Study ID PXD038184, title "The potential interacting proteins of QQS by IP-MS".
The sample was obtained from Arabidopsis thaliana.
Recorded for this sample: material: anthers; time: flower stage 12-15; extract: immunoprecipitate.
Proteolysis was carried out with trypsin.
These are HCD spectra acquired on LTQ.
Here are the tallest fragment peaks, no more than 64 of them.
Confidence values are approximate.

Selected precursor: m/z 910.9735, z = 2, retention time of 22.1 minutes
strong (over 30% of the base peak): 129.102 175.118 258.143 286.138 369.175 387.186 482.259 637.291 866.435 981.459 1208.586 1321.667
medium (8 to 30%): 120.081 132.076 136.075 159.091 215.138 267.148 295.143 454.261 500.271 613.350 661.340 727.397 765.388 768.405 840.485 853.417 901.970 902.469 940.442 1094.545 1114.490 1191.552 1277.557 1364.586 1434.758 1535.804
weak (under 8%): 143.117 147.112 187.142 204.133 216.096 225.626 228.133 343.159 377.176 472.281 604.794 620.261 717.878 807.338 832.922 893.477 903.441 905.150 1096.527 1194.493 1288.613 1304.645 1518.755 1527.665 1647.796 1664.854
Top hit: (cam)-VETLLNLDTKPYSDR, probability 85% or anything else, probability 15%
Formula: C79H129N21O28; Precursor error: +0.5 ppm; Bond coverage: 12 of 14; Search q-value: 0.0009
Fragment annotation:
129.102	a1
637.291	y5
482.259	b4-H2O
387.186	b3
1208.586	y10
369.175	b3-H2O
286.138	b2
866.435	y7
258.143	a2
1321.667	y11
981.459	y8
175.118	y1
1535.804	y13
1094.545	y9
500.271	b4
136.075	immonium Y
1434.758	y12
613.350	b5
768.405	y13++
902.469	precursor-NH3++
1191.552	y10-NH3
765.388	y6
840.485	b7
661.340	y11++
215.138	internal TL
901.970	precursor-H2O++
727.397	b6
187.142	internal TL-CO
228.133	internal LN
1304.645	y11-NH3
343.159	internal NLD
1664.854	y14
1518.755	y13-NH3
832.922	y14++
377.176	y3
1647.796	y14-NH3
620.261	y5-NH3
717.878	y12++
604.794	y10++